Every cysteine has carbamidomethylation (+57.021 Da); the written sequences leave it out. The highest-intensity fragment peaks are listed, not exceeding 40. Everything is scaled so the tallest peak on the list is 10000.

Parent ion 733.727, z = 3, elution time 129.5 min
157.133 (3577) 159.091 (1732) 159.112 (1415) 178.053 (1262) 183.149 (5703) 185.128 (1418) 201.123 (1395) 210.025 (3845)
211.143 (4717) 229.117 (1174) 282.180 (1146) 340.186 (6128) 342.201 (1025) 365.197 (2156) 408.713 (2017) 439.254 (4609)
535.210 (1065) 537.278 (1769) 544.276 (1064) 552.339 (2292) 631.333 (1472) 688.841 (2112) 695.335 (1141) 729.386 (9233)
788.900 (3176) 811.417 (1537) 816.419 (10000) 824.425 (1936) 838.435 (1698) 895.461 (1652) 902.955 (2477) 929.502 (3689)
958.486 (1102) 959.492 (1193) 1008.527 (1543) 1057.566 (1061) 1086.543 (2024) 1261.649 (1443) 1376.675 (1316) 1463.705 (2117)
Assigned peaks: 157.133 a2; 183.149 internal-LP-CO; 185.128 b2; 201.123 internal-IS; 211.143 internal-LP; 229.117 internal-EV; 282.180 b3; 340.186 internal-PLE; 342.201 internal-LEV; 365.197 y6++; 408.713 y7++; 439.254 internal-PLEV; 552.339 internal-PLEVI; 631.333 y11++; 688.841 y12++; 729.386 y6; 788.900 y14++; 816.419 y7; 838.435 y15++; 902.955 y16++; 929.502 y8; 959.492 y17++; 1057.566 y9; 1261.649 y11; 1376.675 y12; 1463.705 y13
Proposed peptides:
1. ALPLEVISN[+0.9840]GFQISPEEARK 99%
Mods: deamidation on N9; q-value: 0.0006; Residues whose order the peaks leave open: A1-L2, G10-F11, P15-K20

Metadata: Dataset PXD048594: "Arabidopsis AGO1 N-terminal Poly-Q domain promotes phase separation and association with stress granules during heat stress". Sample organism: Arabidopsis thaliana. Sample details: material: seedlings, GFP immunoprecipitate. Proteins were proteolysed with trypsin. Acquired on Q Exactive Plus.